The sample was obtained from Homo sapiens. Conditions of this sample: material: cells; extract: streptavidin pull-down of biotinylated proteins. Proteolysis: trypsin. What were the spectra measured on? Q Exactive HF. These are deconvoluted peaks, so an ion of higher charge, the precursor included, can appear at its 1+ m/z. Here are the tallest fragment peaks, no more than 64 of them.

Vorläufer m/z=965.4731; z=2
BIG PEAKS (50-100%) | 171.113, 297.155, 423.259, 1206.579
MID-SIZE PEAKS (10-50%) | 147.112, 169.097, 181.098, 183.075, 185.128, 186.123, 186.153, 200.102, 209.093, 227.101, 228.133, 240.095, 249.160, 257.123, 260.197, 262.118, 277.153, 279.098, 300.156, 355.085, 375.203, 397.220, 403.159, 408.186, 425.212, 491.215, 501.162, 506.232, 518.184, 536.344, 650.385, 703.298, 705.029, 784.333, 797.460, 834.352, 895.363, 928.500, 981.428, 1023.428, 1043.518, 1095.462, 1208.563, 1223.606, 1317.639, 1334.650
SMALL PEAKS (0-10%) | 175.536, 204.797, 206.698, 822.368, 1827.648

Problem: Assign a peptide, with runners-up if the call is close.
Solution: {"AVEPAQQYDMFNIYIK": 0.99}

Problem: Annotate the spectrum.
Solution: y1 147.11; b2 171.11; y2 260.20; internal-PAQ 297.16; b3 300.16; internal-FNI 375.20; y3 423.26; internal-PAQQ 425.21; y4 536.34; y5 650.39; internal-PAQQYD 703.30; y6 797.46; y7 928.50; y8 1043.52; y9 1206.58; y10-NH3 1317.64; y10 1334.65

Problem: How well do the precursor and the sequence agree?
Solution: A theoretical m/z of 965.4744 puts the error at -1.3 ppm.

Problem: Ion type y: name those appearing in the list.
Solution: y1, y2, y3, y4, y5, y6, y7, y8, y9 and y10.

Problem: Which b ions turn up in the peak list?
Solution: b2 and b3.

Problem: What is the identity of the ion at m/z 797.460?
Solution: The peak at m/z 797.460 comes from y6, that is, the last 6 residues (FNIYIK), charge 1+.